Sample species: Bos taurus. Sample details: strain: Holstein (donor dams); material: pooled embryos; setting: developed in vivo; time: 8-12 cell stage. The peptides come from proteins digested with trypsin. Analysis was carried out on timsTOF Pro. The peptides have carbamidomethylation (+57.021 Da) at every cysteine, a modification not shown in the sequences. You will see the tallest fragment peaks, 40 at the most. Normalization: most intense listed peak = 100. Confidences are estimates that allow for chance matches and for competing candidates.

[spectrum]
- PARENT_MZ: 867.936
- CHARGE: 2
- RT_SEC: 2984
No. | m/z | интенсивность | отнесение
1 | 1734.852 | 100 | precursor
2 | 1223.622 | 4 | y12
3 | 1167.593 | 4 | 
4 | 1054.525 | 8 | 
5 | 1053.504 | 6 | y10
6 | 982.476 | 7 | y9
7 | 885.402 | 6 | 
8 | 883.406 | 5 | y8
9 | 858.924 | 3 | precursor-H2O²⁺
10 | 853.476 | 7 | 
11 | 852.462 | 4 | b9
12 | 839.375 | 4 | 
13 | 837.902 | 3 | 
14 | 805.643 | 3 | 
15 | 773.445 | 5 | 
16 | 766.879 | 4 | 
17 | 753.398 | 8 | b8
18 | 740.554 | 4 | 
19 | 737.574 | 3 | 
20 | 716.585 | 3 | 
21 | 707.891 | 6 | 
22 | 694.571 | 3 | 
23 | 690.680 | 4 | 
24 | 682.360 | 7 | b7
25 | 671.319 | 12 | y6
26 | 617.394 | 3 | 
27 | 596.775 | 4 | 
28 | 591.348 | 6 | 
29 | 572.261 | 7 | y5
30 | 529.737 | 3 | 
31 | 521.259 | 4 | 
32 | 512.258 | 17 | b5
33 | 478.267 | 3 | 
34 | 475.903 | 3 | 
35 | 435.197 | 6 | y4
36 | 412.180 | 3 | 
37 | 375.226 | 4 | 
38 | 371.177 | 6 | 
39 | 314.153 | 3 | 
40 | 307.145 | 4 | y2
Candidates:
1. GFGHIGIAVPDVHGACK (near certain, 99%)
Modifications: only the fixed ones | Formula: C77H119N23O21S | Matched intensity: 64% | Cleavages seen: 8 of 16 | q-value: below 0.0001 | Precursor neutral mass: 1733.857 Da | Order not shown by the fragments: G1-I5, G6-I7, P10-D11, G14-A15, C16-K17